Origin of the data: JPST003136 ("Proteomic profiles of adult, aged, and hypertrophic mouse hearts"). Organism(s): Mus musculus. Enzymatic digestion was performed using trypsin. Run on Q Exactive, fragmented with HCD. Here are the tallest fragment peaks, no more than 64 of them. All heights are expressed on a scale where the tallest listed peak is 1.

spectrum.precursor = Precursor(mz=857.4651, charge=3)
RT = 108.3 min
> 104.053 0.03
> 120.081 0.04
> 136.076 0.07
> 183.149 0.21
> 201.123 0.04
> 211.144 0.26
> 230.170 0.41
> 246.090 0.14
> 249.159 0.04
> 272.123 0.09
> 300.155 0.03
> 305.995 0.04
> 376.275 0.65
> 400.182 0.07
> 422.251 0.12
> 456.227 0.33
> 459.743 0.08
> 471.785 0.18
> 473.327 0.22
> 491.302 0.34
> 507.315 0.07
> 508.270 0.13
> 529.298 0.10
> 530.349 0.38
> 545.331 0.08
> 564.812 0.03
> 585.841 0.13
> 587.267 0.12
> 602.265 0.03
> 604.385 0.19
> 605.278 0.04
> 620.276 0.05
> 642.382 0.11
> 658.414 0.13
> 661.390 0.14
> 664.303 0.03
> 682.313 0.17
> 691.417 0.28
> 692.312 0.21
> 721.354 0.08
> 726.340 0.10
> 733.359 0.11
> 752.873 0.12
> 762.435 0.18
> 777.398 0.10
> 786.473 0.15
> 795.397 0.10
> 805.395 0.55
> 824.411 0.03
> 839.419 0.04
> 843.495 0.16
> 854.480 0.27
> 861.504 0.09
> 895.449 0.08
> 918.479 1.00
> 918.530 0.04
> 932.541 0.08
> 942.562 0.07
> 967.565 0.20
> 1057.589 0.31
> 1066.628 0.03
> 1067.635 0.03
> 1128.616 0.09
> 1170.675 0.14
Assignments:
376.28  y1
491.30  y2
604.39  y3
691.42  y4
854.48  y5
967.57  y6
1066.63  y7
605.28  b3
692.31  b4
805.40  b5
918.48  b6
1128.62  b8
587.27  b3-H2O
777.40  a5
183.15  int(LP-CO)
201.12  int(SL)
211.14  int(LP)
246.09  int(MN)
456.23  int(PLMN)
104.05  immonium M
136.08  immonium Y
230.17  whole tag
1067.64  y7 isotope
Candidates, best first:
#1 (tmt)-DMESLLPLMNMVIYSIDK(tmt)	high
Modified residues: a TMT 6/10/11-plex tag on the N-terminus and a TMT 6/10/11-plex tag on K18; Elemental formula: C109[13C]8H194N22[15N]2O33S3; Error: +4.8 ppm; Explained intensity: 56%; Bond coverage: 12 of 17; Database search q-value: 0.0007; From protein: PAT complex subunit CCDC47 (Ccdc47, Q9D024); Residues: 375-392